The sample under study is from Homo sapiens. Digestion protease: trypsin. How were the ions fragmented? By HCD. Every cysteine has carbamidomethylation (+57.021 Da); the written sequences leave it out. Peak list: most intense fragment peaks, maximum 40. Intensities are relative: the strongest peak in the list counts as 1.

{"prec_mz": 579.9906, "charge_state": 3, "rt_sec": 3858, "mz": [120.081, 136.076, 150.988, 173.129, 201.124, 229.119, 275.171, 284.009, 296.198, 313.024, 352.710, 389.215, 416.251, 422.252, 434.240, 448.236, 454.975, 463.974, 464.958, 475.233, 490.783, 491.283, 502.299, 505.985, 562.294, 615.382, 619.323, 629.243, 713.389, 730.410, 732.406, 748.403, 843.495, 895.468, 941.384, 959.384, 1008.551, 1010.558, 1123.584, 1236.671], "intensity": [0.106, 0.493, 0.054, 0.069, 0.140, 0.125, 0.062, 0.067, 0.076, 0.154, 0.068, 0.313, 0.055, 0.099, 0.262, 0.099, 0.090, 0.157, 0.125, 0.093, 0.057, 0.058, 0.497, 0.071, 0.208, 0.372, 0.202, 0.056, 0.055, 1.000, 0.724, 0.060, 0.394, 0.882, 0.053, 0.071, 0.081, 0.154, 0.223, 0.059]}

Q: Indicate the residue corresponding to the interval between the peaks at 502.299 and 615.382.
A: The interval measures 113.083 and matches leucine or isoleucine (L/I), residue mass 113.084.

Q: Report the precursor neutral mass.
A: 1736.950 Da, i.e. (m/z − 1.00728) × 3.

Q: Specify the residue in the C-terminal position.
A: The residue is lysine (K).

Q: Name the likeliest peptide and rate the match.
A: FLRSDLYLDLINQK
ID confidence: confident, 99%

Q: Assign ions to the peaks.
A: y2 +QK at 275.171, y3 +N at 389.215, y4 +I at 502.299, y5 +L at 615.382, y6 +D at 730.410, y7 +L at 843.495, y7++ at 422.252, b5 at 619.323, b6 +L at 732.406, b7 +Y at 895.468, b7++ at 448.236, b8 +L at 1008.551, b9 +D at 1123.584, b9++ at 562.294, b10 +L at 1236.671, y6-NH3 at 713.389, int. DL-CO at 201.124, int. DL at 229.119, imm(F) at 120.081, imm(Y) at 136.076

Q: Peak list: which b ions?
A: b5, b6, b7, b8, b9 and b10.

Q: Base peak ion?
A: m/z 730.410: y6, the last 6 residues (DLINQK), charge 1+.

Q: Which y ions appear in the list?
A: y2, y3, y4, y5, y6 and y7.